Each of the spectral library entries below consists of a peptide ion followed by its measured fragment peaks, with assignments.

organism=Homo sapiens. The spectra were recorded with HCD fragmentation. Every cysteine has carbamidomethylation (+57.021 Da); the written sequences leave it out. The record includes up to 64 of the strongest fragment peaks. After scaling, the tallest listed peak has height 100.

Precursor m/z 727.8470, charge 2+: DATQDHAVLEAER
119.299: 9, 129.102: 27, 138.224: 8, 143.081: 13, 175.119: 60 <y1>, 182.946: 11,
187.071: 18 <b2>, 191.085: 12, 230.113: 18 <internal TQ>, 243.133: 14 <internal LE>, 257.423: 10, 270.109: 16 <b3-H2O>,
288.117: 14 <b3>, 375.197: 66 <y3>, 499.839: 14, 504.241: 54 <y4>, 506.333: 18, 591.743: 15,
601.278: 17, 617.330: 89 <y5>, 625.344: 16, 668.260: 18 <b6>, 669.323: 60, 702.381: 21,
716.397: 100 <y6>, 739.304: 26 <b7>, 787.437: 71 <y7>, 924.491: 77 <y8>, 1039.529: 31 <y9>, 1070.667: 20,
1099.298: 19, 1285.339: 21
Posterior probability: 0.99

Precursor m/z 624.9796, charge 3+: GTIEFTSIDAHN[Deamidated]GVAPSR
110.073: 12 <imm. H>, 120.082: 21 <imm. F>, 131.083: 12 <a2>, 159.078: 17 <b2>, 175.121: 12 <y1>, 187.146: 10 <internal TI-CO>,
210.082: 26, 212.076: 8, 215.141: 28 <internal TI>, 221.131: 10 <internal FT-CO>, 226.157: 11, 231.115: 11 <internal FT-H2O>,
243.136: 40 <internal IE>, 249.126: 20 <internal FT>, 254.152: 69 <b3-H2O>, 272.163: 11 <b3>, 277.121: 9 <internal EF>, 316.153: 8 <internal SID>,
318.148: 12, 342.181: 8 <y3-NH3>, 359.207: 45 <y3>, 360.158: 10, 373.211: 11 <a4>, 401.208: 11 <b4>,
411.169: 7, 417.191: 7, 419.717: 25 <y8^2>, 429.180: 8, 430.245: 50 <y4>, 455.235: 21 <y9^2>,
512.259: 10, 512.750: 30 <y10^2>, 568.801: 10, 569.292: 22 <y11^2>, 586.336: 70 <y6>, 603.804: 7 <y12-H2O^2>,
612.314: 14, 612.809: 68 <y12^2>, 650.390: 8, 654.327: 14 <y13-H2O^2>, 662.842: 18, 663.333: 100 <y13^2>,
700.383: 17, 701.366: 65 <y7>, 727.863: 17 <y14-H2O^2>, 728.363: 17 <y14-H2O^2 M+1>, 736.375: 21, 736.869: 95 <y14^2>,
783.385: 8, 783.873: 8, 792.385: 29 <y15-H2O^2>, 801.390: 59 <y15^2>, 837.438: 10, 838.425: 48 <y8>,
857.940: 8 <y16^2>, 858.437: 10 <y16^2 M+1>, 908.487: 8, 909.464: 31 <y9>, 1023.510: 12, 1024.494: 53 <y10>,
1037.603: 11, 1137.576: 11 <y11>, 1224.616: 19 <y12>, 1225.594: 10
Posterior probability: 0.99

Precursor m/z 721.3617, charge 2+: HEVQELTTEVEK
110.064: 3, 110.072: 54 <imm. H>, 129.103: 12 <y1-H2O>, 130.086: 8 <y1-NH3>, 138.066: 3, 147.113: 13 <y1>,
176.083: 2, 194.092: 3, 201.123: 3, 211.107: 2, 221.103: 9, 222.087: 2,
231.097: 3 <internal TE>, 237.134: 3, 239.114: 31 <a2>, 240.134: 9, 249.098: 22 <b2-H2O>, 258.107: 2 <internal QE>,
258.145: 20 <y2-H2O>, 267.109: 100 <b2>, 276.156: 20 <y2>, 330.157: 2, 348.127: 2, 348.167: 32 <b3-H2O>,
357.178: 2 <internal EVQ>, 366.177: 22 <b3>, 375.225: 15 <y3>, 410.202: 3 <b7-H2O^2>, 419.209: 2 <b7^2>, 451.722: 14,
460.728: 9 <b8-H2O^2>, 494.235: 13 <b4>, 504.267: 8 <y4>, 525.249: 8 <b9-H2O^2>, 529.776: 2 <y9-H2O^2>, 605.319: 9 <y5>,
623.278: 21 <b5>, 703.353: 11, 703.846: 10, 706.365: 13 <y6>, 708.369: 2 <a6>, 712.358: 17 <p-H2O^2>,
736.363: 19 <b6>, 765.376: 2, 819.437: 16, 837.411: 9 <b7>, 920.446: 9 <b8-H2O>, 930.455: 2,
938.458: 3 <b8>, 948.476: 12, 949.498: 3, 1049.498: 12 <b9-H2O>, 1050.485: 3 <b9-NH3>, 1058.531: 3 <y9-H2O>,
1059.518: 8 <y9-NH3>, 1067.504: 21 <b9>, 1076.546: 24 <y9>, 1148.561: 3 <b10-H2O>, 1166.563: 11 <b10>, 1175.614: 62 <y10>,
1286.672: 3, 1295.603: 11 <b11>, 1304.665: 20 <y11>, 1443.618: 2
Posterior probability: 0.99